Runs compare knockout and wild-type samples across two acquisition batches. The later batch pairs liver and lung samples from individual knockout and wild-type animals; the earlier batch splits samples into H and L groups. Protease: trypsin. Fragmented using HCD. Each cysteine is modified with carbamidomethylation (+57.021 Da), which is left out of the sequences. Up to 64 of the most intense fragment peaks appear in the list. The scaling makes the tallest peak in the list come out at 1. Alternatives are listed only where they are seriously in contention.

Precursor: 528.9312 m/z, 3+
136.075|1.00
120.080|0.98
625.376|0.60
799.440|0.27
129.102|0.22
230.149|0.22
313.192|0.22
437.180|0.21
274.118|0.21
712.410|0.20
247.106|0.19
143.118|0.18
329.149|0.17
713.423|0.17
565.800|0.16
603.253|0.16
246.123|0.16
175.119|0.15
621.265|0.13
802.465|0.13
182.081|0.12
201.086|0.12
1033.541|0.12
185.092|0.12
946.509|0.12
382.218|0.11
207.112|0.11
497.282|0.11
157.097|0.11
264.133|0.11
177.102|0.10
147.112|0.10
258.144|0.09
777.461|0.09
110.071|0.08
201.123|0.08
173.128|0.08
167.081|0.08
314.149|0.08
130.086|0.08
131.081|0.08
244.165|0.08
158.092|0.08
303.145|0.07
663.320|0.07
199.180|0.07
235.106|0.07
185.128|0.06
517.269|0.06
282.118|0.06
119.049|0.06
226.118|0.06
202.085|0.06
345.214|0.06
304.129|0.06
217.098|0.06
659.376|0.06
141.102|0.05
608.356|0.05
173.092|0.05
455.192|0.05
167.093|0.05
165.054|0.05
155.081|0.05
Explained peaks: {"147.112": "y1", "244.165": "y2", "625.376": "y5", "313.192": "y5^2", "712.410": "y6", "799.440": "y7", "946.509": "y8", "1033.541": "y9", "517.269": "y9^2", "565.800": "y10^2", "455.192": "b3", "129.102": "y1-18", "130.086": "y1-17", "608.356": "y5-17", "274.118": "b2-18", "437.180": "b3-18", "621.265": "b5-18", "264.133": "a2", "157.097": "int PS-28", "167.081": "int PS-18", "185.092": "int PS", "207.112": "int SF-28", "217.098": "int SF-18", "226.118": "int PQ", "235.106": "int SF", "382.218": "int PQR", "120.080": "imm F", "136.075": "imm Y"}
Candidate peptides: {"QYYPSFSSPQRPK": 0.99}
Bonds covered: 8 of 12 | Residues whose order the peaks leave open: Q1-Y3, P9-R11